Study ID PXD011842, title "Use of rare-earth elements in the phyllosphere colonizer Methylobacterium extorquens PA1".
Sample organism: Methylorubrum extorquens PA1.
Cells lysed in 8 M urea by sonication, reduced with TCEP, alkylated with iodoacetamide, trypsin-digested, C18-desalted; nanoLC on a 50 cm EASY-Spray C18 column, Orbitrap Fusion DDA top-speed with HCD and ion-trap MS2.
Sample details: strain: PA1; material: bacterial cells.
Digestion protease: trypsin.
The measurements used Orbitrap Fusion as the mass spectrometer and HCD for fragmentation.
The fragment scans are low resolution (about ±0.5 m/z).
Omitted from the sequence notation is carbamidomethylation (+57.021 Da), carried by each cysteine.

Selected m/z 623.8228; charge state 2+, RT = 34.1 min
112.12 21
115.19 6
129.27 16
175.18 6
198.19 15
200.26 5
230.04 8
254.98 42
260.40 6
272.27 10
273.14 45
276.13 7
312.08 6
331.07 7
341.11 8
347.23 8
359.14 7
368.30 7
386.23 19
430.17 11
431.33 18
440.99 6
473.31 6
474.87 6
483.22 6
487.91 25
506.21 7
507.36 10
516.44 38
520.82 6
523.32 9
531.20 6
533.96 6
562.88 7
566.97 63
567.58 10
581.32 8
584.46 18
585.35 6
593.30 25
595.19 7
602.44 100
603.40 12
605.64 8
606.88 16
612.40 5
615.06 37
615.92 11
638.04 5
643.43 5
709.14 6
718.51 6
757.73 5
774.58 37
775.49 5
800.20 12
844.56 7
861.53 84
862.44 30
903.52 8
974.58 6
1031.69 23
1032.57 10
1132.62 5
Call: (carb)-ATGLSGDEGLRK, 90%
Mods: carbamylation on the N-terminus
Monoisotopic mass: 1245.6313 Da
Precursor error: -0.2 ppm
Backbone bonds with an ion: 6 of 11
Neutral mass: 1245.631 Da
Residues whose order the peaks leave open: G6-D7, E8-K12
Assigned peaks: 602.44 -> y5; 861.53 -> y8; 566.97 -> y11 2+; 273.14 -> b3; 516.44 -> y10 2+; 774.58 -> y7; 615.06 -> p-H2O 2+; 862.44 -> y8 isotope; 487.91 -> y9 2+; 1031.69 -> y10; 386.23 -> b4; 584.46 -> y5-H2O; 431.33 -> y8 2+; 129.27 -> y1-H2O; 198.19 -> b2-H2O; 603.40 -> y5 isotope; 1032.57 -> y10 isotope; 507.36 -> y10-H2O 2+; 368.30 -> b4-H2O; 844.56 -> y8-NH3; 974.58 -> y9; 115.19 -> b1; 1132.62 -> y11; 775.49 -> y7 isotope